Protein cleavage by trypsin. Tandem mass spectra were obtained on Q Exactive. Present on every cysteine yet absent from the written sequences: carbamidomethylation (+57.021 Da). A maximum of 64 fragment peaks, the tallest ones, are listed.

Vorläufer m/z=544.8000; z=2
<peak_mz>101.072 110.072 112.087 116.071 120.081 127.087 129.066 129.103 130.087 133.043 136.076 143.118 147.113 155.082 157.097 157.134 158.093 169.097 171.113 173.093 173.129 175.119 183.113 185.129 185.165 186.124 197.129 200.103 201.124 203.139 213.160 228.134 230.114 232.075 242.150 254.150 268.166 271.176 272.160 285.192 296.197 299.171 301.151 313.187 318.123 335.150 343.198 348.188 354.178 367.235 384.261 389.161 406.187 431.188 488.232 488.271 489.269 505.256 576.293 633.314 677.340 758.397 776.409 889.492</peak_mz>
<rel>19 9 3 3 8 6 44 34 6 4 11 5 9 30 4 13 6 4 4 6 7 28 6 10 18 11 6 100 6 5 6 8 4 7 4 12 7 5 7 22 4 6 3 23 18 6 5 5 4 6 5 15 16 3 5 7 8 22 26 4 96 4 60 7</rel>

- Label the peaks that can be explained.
  * 175.119 = y1 +R
* 335.150 = y2 +C
* 406.187 = y3 +A
* 505.256 = y4 +V
* 576.293 = y5 +A
* 677.340 = y6 +T
* 776.409 = y7 +V
* 889.492 = y8 +L
* 129.066 = b2 +GA
* 200.103 = b3 +A
* 313.187 = b4 +L
* 158.093 = y1-NH3
* 318.123 = y2-NH3
* 389.161 = y3-NH3
* 488.232 = y4-NH3
* 758.397 = y7-H2O
* 101.072 = a2
* 285.192 = a4
* 143.118 = internal AV-CO
* 155.082 = internal TA-H2O
* 157.134 = internal AL-CO
* 171.113 = internal AV
* 173.093 = internal TA
* 173.129 = internal VT-CO
* 183.113 = internal VT-H2O
* 185.129 = internal AL
* 185.165 = internal LV-CO
* 201.124 = internal VT
* 213.160 = internal LV
* 232.075 = internal AC
* 242.150 = internal AVA
* 254.150 = internal VTA-H2O
* 272.160 = internal VTA
* 343.198 = internal TAVA
* 112.087 = immonium R-NH3
* 133.043 = immonium C(cam)

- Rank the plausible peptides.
  1) GAALVTAVACR [high]

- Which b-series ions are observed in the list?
  b2, b3 and b4.

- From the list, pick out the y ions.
  y1, y2, y3, y4, y5, y6, y7 and y8.

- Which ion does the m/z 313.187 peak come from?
  m/z 313.187 represents b4, namely the first 4 residues (GAAL), charge 1+.